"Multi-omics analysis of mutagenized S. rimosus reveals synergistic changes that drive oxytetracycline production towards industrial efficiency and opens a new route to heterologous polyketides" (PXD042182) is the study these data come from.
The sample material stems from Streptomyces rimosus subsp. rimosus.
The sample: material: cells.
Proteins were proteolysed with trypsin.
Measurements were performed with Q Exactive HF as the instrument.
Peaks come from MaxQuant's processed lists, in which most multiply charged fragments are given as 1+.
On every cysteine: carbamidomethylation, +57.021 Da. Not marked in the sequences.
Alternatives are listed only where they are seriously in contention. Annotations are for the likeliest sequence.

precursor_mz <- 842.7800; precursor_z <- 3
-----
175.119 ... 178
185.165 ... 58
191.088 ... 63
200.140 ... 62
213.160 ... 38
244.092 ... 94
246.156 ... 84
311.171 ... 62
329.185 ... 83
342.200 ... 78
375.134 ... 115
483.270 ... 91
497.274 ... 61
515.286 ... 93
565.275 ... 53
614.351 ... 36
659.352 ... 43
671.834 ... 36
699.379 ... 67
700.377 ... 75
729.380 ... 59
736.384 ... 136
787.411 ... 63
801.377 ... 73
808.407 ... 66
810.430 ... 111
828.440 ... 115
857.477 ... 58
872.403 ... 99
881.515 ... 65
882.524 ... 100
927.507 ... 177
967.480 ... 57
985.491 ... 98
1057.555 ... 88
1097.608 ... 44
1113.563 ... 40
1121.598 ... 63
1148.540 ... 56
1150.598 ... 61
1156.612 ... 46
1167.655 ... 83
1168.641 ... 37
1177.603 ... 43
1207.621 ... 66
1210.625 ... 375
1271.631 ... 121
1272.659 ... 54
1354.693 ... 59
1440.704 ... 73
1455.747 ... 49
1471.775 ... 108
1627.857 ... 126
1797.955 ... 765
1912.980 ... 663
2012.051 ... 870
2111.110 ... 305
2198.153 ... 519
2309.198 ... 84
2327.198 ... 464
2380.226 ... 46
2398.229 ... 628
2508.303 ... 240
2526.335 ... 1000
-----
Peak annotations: y1 at 175.119; b2 at 200.140; b3-H2O at 311.171; b3 at 329.185; b5-H2O at 497.274; b5 at 515.286; b6 at 614.351; b13-NH3++ at 671.834; y12++ at 699.379; b7 at 729.380; y7 at 857.477; y10 at 1167.655; b12-H2O at 1210.625; y14 at 1627.857; y16 at 1797.955; y17 at 1912.980; y18 at 2012.051; y19 at 2111.110; y20 at 2198.153; y21-H2O at 2309.198; y21 at 2327.198; y22-H2O at 2380.226; y22 at 2398.229; precursor at 2526.335
Best match: KAESVVDGLTEVMPGRPTPLHHR
Probability: 99%
Molecular formula: C109H180N34O33S | Monoisotopic mass: 2525.3173 Da | Error: +0.4 ppm | Explained intensity: 68% | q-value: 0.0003 | Observed mass: 2525.318 Da | Order not shown by the fragments: G8-L9, T10-E11, V12-M13, P14-R16, P17-H22